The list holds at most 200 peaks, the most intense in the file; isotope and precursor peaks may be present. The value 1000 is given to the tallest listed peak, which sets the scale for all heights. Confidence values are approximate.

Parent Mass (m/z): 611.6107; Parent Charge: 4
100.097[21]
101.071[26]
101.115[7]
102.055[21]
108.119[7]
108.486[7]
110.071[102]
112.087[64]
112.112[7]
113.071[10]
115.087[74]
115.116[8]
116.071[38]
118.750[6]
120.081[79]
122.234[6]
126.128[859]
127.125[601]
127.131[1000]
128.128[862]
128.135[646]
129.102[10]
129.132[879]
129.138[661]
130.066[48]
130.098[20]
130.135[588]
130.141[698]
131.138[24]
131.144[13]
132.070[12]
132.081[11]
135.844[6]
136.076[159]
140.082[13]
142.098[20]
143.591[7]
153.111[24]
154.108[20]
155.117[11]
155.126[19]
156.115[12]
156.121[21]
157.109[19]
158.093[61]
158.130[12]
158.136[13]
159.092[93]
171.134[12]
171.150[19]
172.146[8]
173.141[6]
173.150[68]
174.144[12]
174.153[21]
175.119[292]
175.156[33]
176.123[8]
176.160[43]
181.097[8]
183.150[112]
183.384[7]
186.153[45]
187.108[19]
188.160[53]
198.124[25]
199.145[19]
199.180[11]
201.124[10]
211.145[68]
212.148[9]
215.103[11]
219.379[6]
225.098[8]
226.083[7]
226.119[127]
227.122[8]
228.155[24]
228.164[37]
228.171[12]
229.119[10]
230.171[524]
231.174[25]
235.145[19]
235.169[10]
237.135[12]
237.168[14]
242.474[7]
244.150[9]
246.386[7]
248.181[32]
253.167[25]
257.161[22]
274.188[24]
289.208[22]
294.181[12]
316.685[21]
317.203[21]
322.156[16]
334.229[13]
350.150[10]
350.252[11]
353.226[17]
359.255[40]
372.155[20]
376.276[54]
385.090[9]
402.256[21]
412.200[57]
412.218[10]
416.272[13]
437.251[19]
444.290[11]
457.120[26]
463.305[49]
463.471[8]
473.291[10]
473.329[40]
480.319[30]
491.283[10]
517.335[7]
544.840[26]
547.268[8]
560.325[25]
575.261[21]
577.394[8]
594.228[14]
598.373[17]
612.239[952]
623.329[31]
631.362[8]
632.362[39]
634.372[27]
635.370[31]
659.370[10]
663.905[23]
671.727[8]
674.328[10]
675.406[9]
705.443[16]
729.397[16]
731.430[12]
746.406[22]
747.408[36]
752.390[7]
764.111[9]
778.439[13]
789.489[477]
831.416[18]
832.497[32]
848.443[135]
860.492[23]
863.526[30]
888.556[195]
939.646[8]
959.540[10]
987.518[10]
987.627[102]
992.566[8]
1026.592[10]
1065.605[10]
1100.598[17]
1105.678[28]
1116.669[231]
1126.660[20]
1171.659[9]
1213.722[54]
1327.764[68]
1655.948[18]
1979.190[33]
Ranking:
1) [TMT6plex]-SK[TMT6plex]DVVEPLLRPQWYVR | 99%
PTMs: a TMT 6/10/11-plex tag on the N-terminus and a TMT 6/10/11-plex tag on K2
Calculated mass: 2442.4153 Da
Share of listed intensity explained: 76%
Protein match: Valine--tRNA ligase (VARS1, P26640)
Residues: 666-681
Taxon: Homo sapiens
Neutral mass: 2442.414 Da
Order not shown by the fragments: K2-D3, L9-R10, P11-Q12
Peak annotations: 127.131 reporter, 129.132 reporter, 128.128 reporter, 126.128 reporter, 130.141 reporter, 129.138 reporter, 128.135 reporter, 127.125 reporter, 130.135 reporter, 230.171 cleaved tag, 789.489 b3, 175.119 y1, 1116.669 b6, 888.556 b4, 136.076 imm(Y), 848.443 y6, 226.119 int. PQ, 183.150 int. PL-CO, 987.627 b5, 159.092 imm(W), 1327.764 y10, 211.145 int. PL, 112.087 imm(R-NH3), 158.093 y1-NH3, 412.200 int. PQW, 1213.722 b7, 623.329 y4, 101.071 imm(Q), 198.124 int. PQ-CO, 231.174 cleaved tag iso1, 274.188 y2, 131.138 reporter, 663.905 b8^2, 289.208 a1, 257.161 y2-NH3, 102.055 imm(E), 575.261 int. PQWY, 317.203 b1, 437.251 y3, 171.150 int. VV-CO, 187.108 int. DV-CO, 157.109 y1-H2O, 199.145 int. VV, 831.416 y6-NH3, 1100.598 y8-NH3, 322.156 int. WY-CO, 705.443 int. PLLRPQ, 778.439 y12^2, 131.144 reporter, 215.103 int. DV, 201.124 int. VE-CO, 229.119 int. VE, 473.291 int. K[TMT6plex]D, 350.150 int. WY, 674.328 int. PQWYV, 987.518 y7-NH3, 212.148 int. PL iso1, 227.122 int. PQ iso1, 176.123 y1 iso1

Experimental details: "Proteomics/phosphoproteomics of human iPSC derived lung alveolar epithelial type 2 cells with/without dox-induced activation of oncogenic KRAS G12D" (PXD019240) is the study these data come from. Sampled organism(s): Homo sapiens. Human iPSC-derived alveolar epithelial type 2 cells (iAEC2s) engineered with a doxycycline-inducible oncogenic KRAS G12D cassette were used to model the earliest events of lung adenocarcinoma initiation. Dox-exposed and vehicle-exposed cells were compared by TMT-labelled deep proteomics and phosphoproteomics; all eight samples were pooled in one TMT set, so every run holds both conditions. Recorded for this sample: strain: iPSC line with NKX2-1 GFP and SFTPC tdTomato reporters; material: iPSC-derived alveolar epithelial type 2 cells; genotype: doxycycline-inducible KRAS G12D in AAVS1; extract: whole proteome; tmt mix: doxycycline vs vehicle. The digesting enzyme was trypsin. Run on Q Exactive HF-X. Multiply charged fragments may be listed at their singly charged m/z, since the data were charge-deconvoluted.